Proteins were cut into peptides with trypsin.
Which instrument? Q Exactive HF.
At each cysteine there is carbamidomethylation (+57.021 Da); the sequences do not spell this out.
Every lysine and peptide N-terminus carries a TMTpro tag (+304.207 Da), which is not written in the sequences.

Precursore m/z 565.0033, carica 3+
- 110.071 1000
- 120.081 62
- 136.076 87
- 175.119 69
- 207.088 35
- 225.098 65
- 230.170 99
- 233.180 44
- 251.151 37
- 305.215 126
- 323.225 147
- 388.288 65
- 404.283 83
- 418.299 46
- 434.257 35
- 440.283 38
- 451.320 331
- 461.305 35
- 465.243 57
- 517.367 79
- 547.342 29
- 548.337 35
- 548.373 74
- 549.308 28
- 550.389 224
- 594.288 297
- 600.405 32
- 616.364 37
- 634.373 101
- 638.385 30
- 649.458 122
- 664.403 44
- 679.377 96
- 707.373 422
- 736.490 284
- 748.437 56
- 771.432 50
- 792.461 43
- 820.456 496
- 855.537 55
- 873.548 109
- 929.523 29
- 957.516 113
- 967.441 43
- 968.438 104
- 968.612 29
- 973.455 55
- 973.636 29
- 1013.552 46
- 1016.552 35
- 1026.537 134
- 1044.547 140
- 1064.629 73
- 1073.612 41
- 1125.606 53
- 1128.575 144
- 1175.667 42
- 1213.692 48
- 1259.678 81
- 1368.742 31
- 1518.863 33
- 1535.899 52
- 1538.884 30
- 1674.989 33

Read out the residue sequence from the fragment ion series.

The precursor has m/z 565.0033 and charge 3+, which gives a neutral mass of 1691.988 Da.

y ladder from the C-terminus, baseline water + proton = 19.018:
y1 451.320: +432.302 = K(+304.21)
y2 550.389: +99.069 = V
y3 649.458: +99.069 = V
y4 736.490: +87.032 = S
y5 873.548: +137.058 = H
Last y -> MH+ (whole peptide): 819.45 = a gap (residues unknown)

b series read N-terminus first; origin at a proton (1.007):
b1 465.243: +464.236 = C(+57.02) with the terminal +304.21
b2 594.288: +129.045 = E
b3 707.373: +113.085 = L/I
b4 820.456: +113.083 = L/I
b5 957.516: +137.060 = H
b6 1044.547: +87.031 = S
Delta (MH+ - H2O - last b): 630.44 = a gap (residues unknown)

We match the spectrum to CEILHSVVK, calculated mass 1691.989 Da. Note that the steps do not separate L from I.

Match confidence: 99%
Interpreted peaks: 110.07 [immonium H], 207.09 [int. HS-H2O], 225.10 [int. HS], 251.15 [int. LH], 305.22 [tag ion], 451.32 [y1], 465.24 [b1], 550.39 [y2], 594.29 [b2], 649.46 [y3], 679.38 [a3], 707.37 [b3], 736.49 [y4], 792.46 [a4], 820.46 [b4], 855.54 [y5-H2O], 873.55 [y5], 929.52 [a5], 957.52 [b5], 1016.55 [a6], 1026.54 [b6-H2O], 1044.55 [b6], 1125.61 [b7-H2O]